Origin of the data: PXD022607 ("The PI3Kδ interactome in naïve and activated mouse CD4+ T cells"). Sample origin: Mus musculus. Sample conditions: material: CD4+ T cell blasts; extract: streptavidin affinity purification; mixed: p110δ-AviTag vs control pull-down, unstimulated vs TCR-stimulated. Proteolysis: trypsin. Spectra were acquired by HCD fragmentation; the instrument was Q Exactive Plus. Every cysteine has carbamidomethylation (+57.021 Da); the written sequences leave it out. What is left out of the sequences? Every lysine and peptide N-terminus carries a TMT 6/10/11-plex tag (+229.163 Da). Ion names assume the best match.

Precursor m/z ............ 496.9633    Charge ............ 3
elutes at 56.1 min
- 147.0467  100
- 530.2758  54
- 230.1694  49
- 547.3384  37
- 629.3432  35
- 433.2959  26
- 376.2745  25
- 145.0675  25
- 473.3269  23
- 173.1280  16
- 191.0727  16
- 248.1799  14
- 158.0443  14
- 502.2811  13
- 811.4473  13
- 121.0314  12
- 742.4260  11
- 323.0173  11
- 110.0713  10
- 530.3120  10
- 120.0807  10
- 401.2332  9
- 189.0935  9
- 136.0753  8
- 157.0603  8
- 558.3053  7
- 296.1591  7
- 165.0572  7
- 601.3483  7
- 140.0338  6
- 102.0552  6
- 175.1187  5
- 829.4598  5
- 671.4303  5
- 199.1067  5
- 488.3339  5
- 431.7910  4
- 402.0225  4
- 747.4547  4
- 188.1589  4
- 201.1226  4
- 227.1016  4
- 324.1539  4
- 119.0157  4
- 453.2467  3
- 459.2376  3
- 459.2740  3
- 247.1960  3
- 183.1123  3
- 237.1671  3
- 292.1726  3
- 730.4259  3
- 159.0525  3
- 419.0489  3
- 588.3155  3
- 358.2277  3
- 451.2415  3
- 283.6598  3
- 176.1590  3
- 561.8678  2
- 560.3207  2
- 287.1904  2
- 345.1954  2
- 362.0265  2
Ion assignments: 102.0552 [immonium E] | 230.1694 [intact tag] | 287.1904 [b1+] | 376.2745 [y1+] | 401.2332 [b2+] | 433.2959 [y2+] | 502.2811 [a3+] | 530.2758 [b3+] | 530.3120 [y3-NH3+] | 547.3384 [y3+] | 601.3483 [a4+] | 629.3432 [b4+] | 730.4259 [y5-NH3+] | 742.4260 [b5+] | 747.4547 [y5+] | 811.4473 [b6-H2O+] | 829.4598 [b6+]
Candidate peptides:
1. GNEVLSINGK	very strong, 99%
Formula: C59[13C]8H115N15[15N]2O20 | Monoisotopic mass: 1487.8713 Da | Mass error: -2.2 ppm | Share of listed intensity explained: 44% | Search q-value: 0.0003 | Source protein: Pro-interleukin-16 (Il16, O54824) | Stretches of unproven order: none